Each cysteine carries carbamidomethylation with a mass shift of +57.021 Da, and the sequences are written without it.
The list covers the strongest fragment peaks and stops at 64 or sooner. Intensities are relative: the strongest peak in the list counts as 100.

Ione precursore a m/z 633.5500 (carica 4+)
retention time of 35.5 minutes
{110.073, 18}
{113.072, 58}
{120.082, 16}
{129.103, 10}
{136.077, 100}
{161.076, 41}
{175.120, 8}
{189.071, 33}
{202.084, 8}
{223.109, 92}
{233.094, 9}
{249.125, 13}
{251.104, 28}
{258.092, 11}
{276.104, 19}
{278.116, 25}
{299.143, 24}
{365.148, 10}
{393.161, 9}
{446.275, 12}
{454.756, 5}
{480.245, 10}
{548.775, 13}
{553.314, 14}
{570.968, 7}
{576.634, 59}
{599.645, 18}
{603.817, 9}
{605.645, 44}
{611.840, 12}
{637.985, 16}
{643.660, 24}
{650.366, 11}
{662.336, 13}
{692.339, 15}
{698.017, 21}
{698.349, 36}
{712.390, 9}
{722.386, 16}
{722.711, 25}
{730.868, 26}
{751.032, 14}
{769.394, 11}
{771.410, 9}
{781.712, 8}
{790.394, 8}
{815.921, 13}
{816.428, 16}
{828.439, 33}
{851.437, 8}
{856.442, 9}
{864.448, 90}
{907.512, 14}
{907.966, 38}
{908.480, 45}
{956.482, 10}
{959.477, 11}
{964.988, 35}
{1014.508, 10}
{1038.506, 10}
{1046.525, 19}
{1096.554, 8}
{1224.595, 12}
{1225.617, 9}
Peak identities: 175.120 y1 +R | 446.275 y4 +GIT | 771.410 y7 +TSH | 828.439 y8 +G | 959.477 y9 +M | 480.245 y9^2 | 1096.554 y10 +H | 548.775 y10^2 | 1224.595 y11 +Q | 662.336 y12^2 +V | 730.868 y13^2 +H | 815.921 y15^2 +GL | 864.448 y16^2 +P | 576.634 y16^3 | 907.966 y17^2 +S | 605.645 y17^3 | 964.988 y18^2 +N | 643.660 y18^3 | 1046.525 y19^2 +Y | 698.017 y19^3 | 956.482 y18-17^2 | 161.076 int(MG-28) | 189.071 int(MG) | 202.084 int(NS) | 223.109 int(SY-28) | 233.094 int(SY-18) | 251.104 int(SY) | 278.116 int(YN) | 365.148 int(YNS) | 110.073 immonium H | 136.077 immonium Y | 698.349 y19^3+i | 816.428 y15^2+i
Interpretation: [Acetyl]-M[Oxidation]SYYNSPGLHVQHMGTSHGITR
Assignment confidence: near certain
Lower-ranked matches: -
Modified residues: acetylation on the N-terminus and oxidation on M1
Calculated monoisotopic mass: 2530.1482 Da
Precursor mass error: +9.0 ppm
Intensity explained: 67%
Bonds covered: 14 of 21
Protein match: Coiled-coil domain-containing protein 6 (CCDC6, Q16204)
Protein positions: 390-411
Taxon: Homo sapiens
Residues the ladder does not order: M1-Y3, G8-L9, T16-H18, G19-T21

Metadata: Origin (species): Homo sapiens. Fragmented using HCD.